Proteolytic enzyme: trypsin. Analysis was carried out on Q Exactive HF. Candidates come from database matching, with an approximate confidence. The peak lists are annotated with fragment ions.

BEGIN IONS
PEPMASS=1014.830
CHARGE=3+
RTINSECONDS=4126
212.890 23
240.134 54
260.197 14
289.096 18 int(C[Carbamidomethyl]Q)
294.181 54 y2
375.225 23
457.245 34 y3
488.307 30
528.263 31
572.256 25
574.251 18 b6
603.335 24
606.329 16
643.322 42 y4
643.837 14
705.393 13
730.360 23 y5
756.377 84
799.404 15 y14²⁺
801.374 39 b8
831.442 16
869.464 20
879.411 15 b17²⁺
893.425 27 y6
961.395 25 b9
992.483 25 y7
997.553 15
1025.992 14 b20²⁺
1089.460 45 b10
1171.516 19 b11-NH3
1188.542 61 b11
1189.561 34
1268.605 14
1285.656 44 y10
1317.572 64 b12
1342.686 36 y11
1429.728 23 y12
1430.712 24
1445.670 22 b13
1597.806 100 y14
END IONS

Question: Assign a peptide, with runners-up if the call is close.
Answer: KGGESDNLC[Carbamidomethyl]QVEKPASGPPVVYSWYFK (near certain, 99%)